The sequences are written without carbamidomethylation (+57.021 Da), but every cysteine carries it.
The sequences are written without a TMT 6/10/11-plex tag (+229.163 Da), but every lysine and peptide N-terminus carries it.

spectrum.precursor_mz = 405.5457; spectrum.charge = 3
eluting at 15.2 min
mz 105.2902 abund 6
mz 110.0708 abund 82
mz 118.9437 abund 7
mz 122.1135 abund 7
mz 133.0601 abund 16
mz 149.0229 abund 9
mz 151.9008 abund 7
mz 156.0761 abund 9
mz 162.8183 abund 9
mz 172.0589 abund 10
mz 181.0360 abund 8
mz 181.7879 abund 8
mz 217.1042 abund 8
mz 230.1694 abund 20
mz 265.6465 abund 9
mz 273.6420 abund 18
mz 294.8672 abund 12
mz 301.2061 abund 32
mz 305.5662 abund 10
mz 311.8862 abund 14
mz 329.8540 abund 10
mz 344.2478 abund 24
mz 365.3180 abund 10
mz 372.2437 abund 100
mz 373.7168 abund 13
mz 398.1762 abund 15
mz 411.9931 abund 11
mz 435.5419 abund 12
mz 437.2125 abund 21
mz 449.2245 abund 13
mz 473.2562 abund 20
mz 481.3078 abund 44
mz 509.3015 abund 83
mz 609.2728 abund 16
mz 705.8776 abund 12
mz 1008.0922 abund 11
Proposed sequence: AAHPPNAGHN (confident)
Error: -0.2 ppm
Backbone bonds with an ion: 7 of 9
Taxon: Felis catus
Precursor neutral mass: 1213.615 Da
Order not shown by the fragments: P5-N6, A7-G8
Fragment matches: imm H 110.0708, y1 133.0601, whole tag 230.1694, b1 301.2061, a2 344.2478, b2 372.2437, y4 398.1762, internal-PPNAG 437.2125, b8^2 473.2562, a3 481.3078, b3 509.3015, y6 609.2728

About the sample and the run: Sampled organism(s): Felis catus. Digestion of the proteins employed trypsin. Note that the instrument was Orbitrap Fusion Lumos.